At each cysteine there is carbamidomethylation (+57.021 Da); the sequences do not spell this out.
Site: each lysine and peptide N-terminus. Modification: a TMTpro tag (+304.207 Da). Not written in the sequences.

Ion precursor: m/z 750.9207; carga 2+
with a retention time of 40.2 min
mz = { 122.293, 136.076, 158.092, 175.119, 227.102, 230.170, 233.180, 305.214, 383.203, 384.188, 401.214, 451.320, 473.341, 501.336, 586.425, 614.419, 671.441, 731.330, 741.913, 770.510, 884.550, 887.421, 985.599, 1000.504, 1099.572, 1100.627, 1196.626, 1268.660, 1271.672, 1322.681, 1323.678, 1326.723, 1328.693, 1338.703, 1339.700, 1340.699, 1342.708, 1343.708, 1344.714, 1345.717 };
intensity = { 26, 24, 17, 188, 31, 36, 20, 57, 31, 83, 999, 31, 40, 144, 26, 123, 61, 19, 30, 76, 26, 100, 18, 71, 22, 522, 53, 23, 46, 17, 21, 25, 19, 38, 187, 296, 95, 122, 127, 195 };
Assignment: PVIGVNTDPER
Confidence: 0.99
Modified residues: only the fixed ones | Monoisotopic mass: 1499.8268 Da | Intensity explained: 66% | Precursor neutral mass: 1499.827 Da
Labelled peaks: 158.09 = y1-NH3, 175.12 = y1, 227.10 = int PE, 305.21 = whole tag, 383.20 = y3-H2O, 384.19 = y3-NH3, 401.21 = y3, 473.34 = a2, 501.34 = b2, 586.43 = a3, 614.42 = b3, 671.44 = b4, 731.33 = y6, 741.91 = prec-H2O++, 770.51 = b5, 884.55 = b6, 887.42 = y8, 985.60 = b7, 1000.50 = y9, 1099.57 = y10, 1100.63 = b8, 1326.72 = b10

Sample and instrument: organism=Mus musculus. Conditions of this sample: extract: streptavidin-enriched biotinylated proteins; fraction: fraction 4. The proteins were cleaved with trypsin. Fragmentation mode: HCD.